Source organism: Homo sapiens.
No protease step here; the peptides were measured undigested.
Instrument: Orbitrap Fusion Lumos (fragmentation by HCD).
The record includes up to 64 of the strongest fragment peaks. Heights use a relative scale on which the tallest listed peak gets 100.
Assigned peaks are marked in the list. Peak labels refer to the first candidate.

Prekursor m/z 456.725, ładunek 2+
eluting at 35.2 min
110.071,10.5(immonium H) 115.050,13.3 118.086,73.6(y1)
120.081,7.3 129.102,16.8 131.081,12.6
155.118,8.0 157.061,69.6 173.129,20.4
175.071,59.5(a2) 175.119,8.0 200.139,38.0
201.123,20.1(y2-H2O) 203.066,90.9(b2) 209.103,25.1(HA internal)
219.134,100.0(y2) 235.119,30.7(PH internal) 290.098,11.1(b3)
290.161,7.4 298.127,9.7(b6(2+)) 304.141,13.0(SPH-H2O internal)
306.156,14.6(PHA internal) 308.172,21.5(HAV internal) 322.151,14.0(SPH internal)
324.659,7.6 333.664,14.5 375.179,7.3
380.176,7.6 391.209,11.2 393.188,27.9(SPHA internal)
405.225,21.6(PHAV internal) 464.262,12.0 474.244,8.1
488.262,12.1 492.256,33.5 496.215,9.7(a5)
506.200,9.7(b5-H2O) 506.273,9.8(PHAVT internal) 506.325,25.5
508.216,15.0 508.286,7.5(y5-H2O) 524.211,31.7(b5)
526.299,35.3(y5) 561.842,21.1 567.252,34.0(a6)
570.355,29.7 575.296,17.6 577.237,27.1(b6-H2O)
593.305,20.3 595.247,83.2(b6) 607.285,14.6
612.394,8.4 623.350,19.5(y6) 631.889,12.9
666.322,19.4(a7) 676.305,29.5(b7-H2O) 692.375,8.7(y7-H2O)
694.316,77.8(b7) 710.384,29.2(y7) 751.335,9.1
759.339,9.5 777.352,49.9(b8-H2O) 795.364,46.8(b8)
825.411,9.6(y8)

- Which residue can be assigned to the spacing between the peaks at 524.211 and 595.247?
  Delta = 71.036; match: alanine (A) (residue mass 71.037).

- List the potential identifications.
  SDSPHAVTV [very strong, 99%]

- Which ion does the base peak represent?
  It is y2 at m/z 219.134: the last 2 residues (TV), charge 1+.

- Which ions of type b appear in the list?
  b2, b3, b5, b6, b7 and b8.